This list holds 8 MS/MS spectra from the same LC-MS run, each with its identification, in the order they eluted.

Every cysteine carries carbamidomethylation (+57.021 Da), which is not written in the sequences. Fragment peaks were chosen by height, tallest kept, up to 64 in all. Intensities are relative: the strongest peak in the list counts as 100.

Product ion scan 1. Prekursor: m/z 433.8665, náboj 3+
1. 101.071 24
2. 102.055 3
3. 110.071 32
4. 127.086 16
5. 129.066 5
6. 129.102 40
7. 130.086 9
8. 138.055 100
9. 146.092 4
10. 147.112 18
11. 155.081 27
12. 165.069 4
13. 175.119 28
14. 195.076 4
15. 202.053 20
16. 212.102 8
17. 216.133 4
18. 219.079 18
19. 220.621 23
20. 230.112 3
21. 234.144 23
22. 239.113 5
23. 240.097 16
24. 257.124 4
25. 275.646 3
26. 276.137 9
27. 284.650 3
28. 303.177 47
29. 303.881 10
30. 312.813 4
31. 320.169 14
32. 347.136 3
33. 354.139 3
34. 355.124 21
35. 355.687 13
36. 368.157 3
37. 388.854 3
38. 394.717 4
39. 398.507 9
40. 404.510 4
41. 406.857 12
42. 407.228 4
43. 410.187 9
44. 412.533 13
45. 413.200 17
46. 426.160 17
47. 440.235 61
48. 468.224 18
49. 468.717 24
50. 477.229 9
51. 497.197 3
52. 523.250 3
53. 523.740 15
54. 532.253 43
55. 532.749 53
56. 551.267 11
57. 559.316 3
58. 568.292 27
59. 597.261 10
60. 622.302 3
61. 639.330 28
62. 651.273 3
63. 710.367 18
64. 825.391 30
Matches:
* AM(ox)QQDAAQHGAR [99%]
Modifications: oxidation on M2 | Order taken from the database: G10-A11
Explained peaks: 101.071 (imm Q) | 110.071 (imm H) | 129.066 (int GA) | 155.081 (b2-CH4SO) | 175.119 (y1) | 219.079 (b2) | 220.621 (y4++) | 257.124 (int QQ) | 276.137 (y5-NH3++) | 284.650 (y5++) | 303.177 (y3) | 320.169 (y6++) | 347.136 (b3) | 355.687 (y7++) | 410.187 (y11+++) | 412.533 (p-CH4SO+++) | 413.200 (y8++) | 440.235 (y4) | 468.224 (y9-H2O++) | 468.717 (y9-NH3++) | 477.229 (y9++) | 532.253 (y10-H2O++) | 532.749 (y10-NH3++) | 551.267 (y5-NH3) | 568.292 (y5) | 597.261 (b6-CH4SO) | 622.302 (y6-NH3) | 639.330 (y6) | 710.367 (y7) | 825.391 (y8)

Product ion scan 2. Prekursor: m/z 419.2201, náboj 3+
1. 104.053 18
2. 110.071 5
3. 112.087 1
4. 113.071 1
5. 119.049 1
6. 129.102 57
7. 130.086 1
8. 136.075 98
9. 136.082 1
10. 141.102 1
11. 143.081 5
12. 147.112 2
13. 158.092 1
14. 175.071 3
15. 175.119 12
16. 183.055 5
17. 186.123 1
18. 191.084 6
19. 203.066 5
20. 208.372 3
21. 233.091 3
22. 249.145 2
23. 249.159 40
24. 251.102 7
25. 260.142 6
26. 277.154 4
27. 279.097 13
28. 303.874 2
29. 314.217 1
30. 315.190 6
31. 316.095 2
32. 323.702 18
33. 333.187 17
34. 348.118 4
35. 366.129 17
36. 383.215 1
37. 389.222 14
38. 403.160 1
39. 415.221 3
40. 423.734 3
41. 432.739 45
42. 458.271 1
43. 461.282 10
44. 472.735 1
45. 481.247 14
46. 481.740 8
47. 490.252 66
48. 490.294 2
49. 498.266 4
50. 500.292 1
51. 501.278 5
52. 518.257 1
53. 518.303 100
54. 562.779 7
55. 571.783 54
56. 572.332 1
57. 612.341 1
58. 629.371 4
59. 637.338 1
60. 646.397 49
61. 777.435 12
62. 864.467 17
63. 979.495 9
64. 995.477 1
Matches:
* LYDSMKGKGTR [99%]
Modifications: none | Order taken from the database: G9-T10
Explained peaks: 104.053 (imm M) | 112.087 (imm R-NH3) | 136.075 (imm Y) | 158.092 (y1-NH3) | 175.071 (int DS-CO) | 175.119 (y1) | 186.123 (int KG) | 203.066 (int DS) | 249.159 (a2) | 251.102 (int YD-CO) | 260.142 (int MK) | 277.154 (b2) | 279.097 (int YD) | 314.217 (int KGK) | 315.190 (y6-NH3++) | 323.702 (y6++) | 333.187 (y3) | 348.118 (int YDS-H2O) | 366.129 (int YDS) | 389.222 (y7++) | 423.734 (y8-H2O++) | 432.739 (y8++) | 461.282 (y4) | 481.247 (y9-H2O++) | 481.740 (b9-H2O++) | 490.252 (y9++) | 500.292 (y5-H2O) | 501.278 (y5-NH3) | 518.303 (y5) | 562.779 (y10-H2O++) | 571.783 (y10++) | 629.371 (y6-NH3) | 646.397 (y6) | 777.435 (y7) | 864.467 (y8) | 979.495 (y9)

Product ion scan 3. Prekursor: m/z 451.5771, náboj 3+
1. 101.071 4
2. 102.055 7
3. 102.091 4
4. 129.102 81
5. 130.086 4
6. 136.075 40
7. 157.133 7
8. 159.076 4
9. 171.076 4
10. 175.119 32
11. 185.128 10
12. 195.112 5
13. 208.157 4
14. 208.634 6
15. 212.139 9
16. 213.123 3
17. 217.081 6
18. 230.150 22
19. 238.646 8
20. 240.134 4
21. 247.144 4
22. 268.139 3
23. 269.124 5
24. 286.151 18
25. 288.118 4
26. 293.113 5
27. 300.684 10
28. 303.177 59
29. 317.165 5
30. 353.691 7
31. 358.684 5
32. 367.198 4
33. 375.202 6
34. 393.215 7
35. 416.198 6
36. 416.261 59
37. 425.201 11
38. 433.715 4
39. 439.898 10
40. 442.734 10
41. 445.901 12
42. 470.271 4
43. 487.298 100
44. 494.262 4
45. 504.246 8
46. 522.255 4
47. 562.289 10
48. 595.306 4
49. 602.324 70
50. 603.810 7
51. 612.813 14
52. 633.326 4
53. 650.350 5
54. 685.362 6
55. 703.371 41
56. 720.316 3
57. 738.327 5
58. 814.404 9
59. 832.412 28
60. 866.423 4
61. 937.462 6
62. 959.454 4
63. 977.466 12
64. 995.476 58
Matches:
* KEVSKYSDIQR [90%]
Modifications: none | Order taken from the database: E2-D8
Explained peaks: 101.071 (imm Q) | 102.055 (imm E) | 136.075 (imm Y) | 175.119 (y1) | 208.634 (y3++) | 230.150 (a2) | 240.134 (b2-H2O) | 286.151 (y2-NH3) | 303.177 (y2) | 416.261 (y3) | 445.901 (p-NH3+++) | 603.810 (y10-H2O++) | 612.813 (y10++) | 937.462 (b8)

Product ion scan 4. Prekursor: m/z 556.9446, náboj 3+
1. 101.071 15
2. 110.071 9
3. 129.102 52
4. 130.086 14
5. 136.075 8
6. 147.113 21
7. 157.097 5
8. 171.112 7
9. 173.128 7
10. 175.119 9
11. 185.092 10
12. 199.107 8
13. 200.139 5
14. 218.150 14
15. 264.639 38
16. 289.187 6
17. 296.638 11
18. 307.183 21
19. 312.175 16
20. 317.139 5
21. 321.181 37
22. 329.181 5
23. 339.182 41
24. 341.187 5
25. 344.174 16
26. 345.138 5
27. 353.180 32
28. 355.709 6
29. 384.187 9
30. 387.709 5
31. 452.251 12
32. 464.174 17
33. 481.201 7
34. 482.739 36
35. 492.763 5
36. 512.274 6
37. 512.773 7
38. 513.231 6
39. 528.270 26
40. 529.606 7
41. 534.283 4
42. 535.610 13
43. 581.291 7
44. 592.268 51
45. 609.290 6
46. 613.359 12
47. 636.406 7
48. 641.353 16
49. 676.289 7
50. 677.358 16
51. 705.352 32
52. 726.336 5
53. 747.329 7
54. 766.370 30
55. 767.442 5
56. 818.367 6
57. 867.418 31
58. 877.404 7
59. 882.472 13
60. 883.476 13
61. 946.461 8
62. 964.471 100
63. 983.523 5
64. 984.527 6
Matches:
* RCM(ox)KIPTGQEYAAK [99%]
Modifications: oxidation on M3 | Order taken from the database: R1-C2, G8-Q9
Explained peaks: 101.071 (imm Q) | 129.102 (y1-H2O) | 130.086 (y1-NH3) | 136.075 (imm Y) | 147.113 (y1) | 171.112 (int PT-CO) | 199.107 (int PT) | 200.139 (y2-H2O) | 218.150 (y2) | 289.187 (y3) | 296.638 (b4++) | 317.139 (b2) | 344.174 (b5-H2O++) | 353.180 (b5++) | 384.187 (int PTGQ) | 452.251 (y4) | 464.174 (b3) | 482.739 (y9++) | 513.231 (int PTGQE) | 528.270 (b4-CH4SO) | 535.610 (p-CH4SO+++) | 581.291 (y5) | 592.268 (b4) | 609.290 (b10++) | 641.353 (b5-CH4SO) | 676.289 (int PTGQEY) | 677.358 (a5) | 705.352 (b5) | 726.336 (b12++) | 766.370 (y7) | 867.418 (y8) | 946.461 (y9-H2O) | 964.471 (y9)

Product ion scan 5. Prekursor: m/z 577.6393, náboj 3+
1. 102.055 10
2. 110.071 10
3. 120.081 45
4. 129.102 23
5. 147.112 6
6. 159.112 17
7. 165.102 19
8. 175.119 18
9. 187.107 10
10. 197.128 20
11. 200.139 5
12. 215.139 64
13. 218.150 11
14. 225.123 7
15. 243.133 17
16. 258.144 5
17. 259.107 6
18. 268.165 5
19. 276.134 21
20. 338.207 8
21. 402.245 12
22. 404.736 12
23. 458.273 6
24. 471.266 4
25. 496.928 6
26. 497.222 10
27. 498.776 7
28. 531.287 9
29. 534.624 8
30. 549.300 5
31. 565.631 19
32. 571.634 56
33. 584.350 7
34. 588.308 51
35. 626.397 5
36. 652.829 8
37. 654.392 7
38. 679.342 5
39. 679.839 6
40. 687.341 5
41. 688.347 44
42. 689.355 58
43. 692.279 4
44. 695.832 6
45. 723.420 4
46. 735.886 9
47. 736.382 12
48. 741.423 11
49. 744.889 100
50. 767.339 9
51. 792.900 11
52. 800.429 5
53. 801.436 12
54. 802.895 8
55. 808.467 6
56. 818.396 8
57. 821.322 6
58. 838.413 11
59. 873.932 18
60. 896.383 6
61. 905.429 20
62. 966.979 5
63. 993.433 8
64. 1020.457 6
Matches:
* ELLARKDSETGENIR [99%]
Modifications: none | Order taken from the database: R5-K6, N13-I14
Explained peaks: 102.055 (a1) | 175.119 (y1) | 215.139 (a2) | 225.123 (b2-H2O) | 243.133 (b2) | 338.207 (b3-H2O) | 402.245 (y3) | 404.736 (b7-H2O++) | 471.266 (int ARKD) | 496.928 (y13+++) | 531.287 (y4) | 534.624 (y14+++) | 571.634 (p-H2O+++) | 588.308 (y5) | 652.829 (y11++) | 679.342 (y12-H2O++) | 679.839 (y12-NH3++) | 688.347 (y12++) | 689.355 (y6) | 735.886 (y13-H2O++) | 736.382 (y13-NH3++) | 744.889 (y13++) | 801.436 (y14++) | 808.467 (b7-H2O) | 818.396 (y7) | 905.429 (y8) | 1020.457 (y9)

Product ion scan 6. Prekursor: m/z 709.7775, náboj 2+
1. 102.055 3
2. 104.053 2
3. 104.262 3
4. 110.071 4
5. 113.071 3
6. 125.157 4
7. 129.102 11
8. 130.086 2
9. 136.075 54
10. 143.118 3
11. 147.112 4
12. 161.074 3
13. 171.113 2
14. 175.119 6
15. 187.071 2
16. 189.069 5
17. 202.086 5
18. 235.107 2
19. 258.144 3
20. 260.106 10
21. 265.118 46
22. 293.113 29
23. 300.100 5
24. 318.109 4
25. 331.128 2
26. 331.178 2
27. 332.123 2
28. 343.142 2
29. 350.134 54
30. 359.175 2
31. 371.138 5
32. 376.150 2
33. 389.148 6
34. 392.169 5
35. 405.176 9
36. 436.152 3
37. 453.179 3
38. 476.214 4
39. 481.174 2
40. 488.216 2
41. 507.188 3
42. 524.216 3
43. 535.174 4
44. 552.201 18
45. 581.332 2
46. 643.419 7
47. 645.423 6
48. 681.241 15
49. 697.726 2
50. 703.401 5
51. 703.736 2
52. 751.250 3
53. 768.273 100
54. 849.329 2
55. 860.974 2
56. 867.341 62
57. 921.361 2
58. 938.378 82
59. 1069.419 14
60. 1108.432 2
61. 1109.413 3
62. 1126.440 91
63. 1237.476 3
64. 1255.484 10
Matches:
* YEGMAVSECGCR [99%]
Modifications: only the fixed ones | Order taken from the database: A5-V6, G10-C11
Explained peaks: 102.055 (imm E) | 104.053 (imm M) | 136.075 (imm Y) | 143.118 (int AV-CO) | 161.074 (int GM-CO) | 171.113 (int AV) | 175.119 (y1) | 187.071 (int EG) | 189.069 (int GM) | 258.144 (int AVS) | 260.106 (int GMA) | 265.118 (a2) | 293.113 (b2) | 300.100 (int EGM-H2O) | 318.109 (int EGM) | 332.123 (b3-H2O) | 350.134 (b3) | 359.175 (int GMAV) | 389.148 (int EGMA) | 392.169 (y3) | 453.179 (a4) | 481.174 (b4) | 535.174 (y4-NH3) | 552.201 (y4) | 681.241 (y5) | 751.250 (y6-NH3) | 768.273 (y6) | 921.361 (y8-NH3) | 938.378 (y8) | 1069.419 (y9) | 1108.432 (y10-H2O) | 1109.413 (y10-NH3) | 1126.440 (y10) | 1237.476 (y11-H2O) | 1255.484 (y11)

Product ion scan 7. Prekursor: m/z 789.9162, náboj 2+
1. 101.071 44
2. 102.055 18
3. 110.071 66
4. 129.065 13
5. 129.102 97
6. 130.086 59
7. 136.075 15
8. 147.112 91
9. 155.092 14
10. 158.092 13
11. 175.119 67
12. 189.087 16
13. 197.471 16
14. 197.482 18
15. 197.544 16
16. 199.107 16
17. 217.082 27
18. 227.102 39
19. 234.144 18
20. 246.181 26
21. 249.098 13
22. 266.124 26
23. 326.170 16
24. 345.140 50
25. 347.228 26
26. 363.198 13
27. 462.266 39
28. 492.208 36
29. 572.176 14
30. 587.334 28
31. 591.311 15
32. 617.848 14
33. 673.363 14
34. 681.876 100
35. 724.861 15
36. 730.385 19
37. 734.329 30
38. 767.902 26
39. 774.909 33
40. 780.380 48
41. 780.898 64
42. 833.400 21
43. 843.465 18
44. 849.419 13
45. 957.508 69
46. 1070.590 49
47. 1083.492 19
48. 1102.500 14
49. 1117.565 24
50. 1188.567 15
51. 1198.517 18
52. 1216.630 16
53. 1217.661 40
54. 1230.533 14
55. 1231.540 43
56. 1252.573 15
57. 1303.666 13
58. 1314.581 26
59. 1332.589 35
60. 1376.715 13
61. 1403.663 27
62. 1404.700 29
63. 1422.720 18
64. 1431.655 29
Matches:
* SEQFINLREVSTR [99%]
Modifications: none | Order taken from the database: S1-E2, I5-R8
Explained peaks: 101.071 (imm Q) | 102.055 (imm E) | 158.092 (y1-NH3) | 175.119 (y1) | 189.087 (a2) | 217.082 (b2) | 345.140 (b3) | 363.198 (y3) | 462.266 (y4) | 492.208 (b4) | 591.311 (y5) | 617.848 (y10++) | 673.363 (y11-NH3++) | 681.876 (y11++) | 730.385 (y6-NH3) | 843.465 (y7-NH3) | 957.508 (y8-NH3) | 1070.590 (y9-NH3) | 1117.565 (b9) | 1216.630 (b10) | 1217.661 (y10-NH3) | 1303.666 (b11) | 1376.715 (a12) | 1404.700 (b12)

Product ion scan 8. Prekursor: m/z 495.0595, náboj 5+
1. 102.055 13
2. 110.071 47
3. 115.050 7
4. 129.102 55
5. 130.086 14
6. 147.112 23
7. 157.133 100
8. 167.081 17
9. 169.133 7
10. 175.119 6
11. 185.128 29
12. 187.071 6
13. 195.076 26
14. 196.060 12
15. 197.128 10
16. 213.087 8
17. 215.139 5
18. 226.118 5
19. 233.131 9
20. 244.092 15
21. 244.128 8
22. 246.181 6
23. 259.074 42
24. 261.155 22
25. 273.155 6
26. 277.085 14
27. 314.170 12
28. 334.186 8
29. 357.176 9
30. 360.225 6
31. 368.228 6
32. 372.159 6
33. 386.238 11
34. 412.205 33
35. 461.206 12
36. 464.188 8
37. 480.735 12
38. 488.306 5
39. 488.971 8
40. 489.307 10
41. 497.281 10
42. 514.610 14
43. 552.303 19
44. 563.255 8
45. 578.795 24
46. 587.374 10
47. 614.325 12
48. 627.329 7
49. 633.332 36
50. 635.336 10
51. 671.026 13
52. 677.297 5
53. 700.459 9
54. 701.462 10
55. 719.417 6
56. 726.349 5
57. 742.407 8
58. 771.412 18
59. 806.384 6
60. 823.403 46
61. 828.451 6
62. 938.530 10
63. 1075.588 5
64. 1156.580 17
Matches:
* AIEM(ox)LGGELGSKIPVHPNDHVNK [99%]
Modifications: oxidation on M4 | Order taken from the database: A1-I2, G7-E8, G10-K12, P14-V15, N18-D19
Explained peaks: 102.055 (imm E) | 110.071 (imm H) | 115.050 (int GG) | 129.102 (y1-H2O) | 130.086 (y1-NH3) | 147.112 (y1) | 157.133 (a2) | 169.133 (int PV-CO) | 185.128 (b2) | 187.071 (int GE) | 197.128 (int PV) | 244.092 (int GGE) | 244.128 (y2-NH3) | 259.074 (int EM(ox)-H2O) | 261.155 (y2) | 273.155 (int GSK) | 277.085 (int EM(ox)) | 314.170 (b3) | 334.186 (int PVH) | 357.176 (int LGGE) | 360.225 (y3) | 386.238 (int LGSK) | 412.205 (y7++) | 461.206 (b4) | 464.188 (int HPND) | 480.735 (y8++) | 497.281 (y4) | 514.610 (y14+++) | 552.303 (y15+++) | 563.255 (int PNDHV) | 578.795 (y10++) | 614.325 (y17+++) | 633.332 (y18+++) | 635.336 (y11++) | 671.026 (y19+++) | 677.297 (int PNDHVN) | 726.349 (y6) | 771.412 (y14++) | 806.384 (y7-NH3) | 823.403 (y7) | 1156.580 (y10)

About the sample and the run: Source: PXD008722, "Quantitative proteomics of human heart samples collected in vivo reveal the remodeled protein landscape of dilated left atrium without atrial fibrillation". Organism: Homo sapiens. Deep label-free proteomics of cardiac biopsies taken during mitral valve surgery from patients with mitral valve regurgitation and dilated left atrium but no atrial fibrillation, comparing right atrium, left atrium and left ventricle. These runs cover only right atrial biopsies from three individuals, each pre-fractionated into 12 high-pH fractions. The sample: material: right atrium biopsy; clinical group: mitral valve regurgitation; fraction: 3. Protease used: trypsin. Instrument and fragmentation method: Q Exactive, HCD.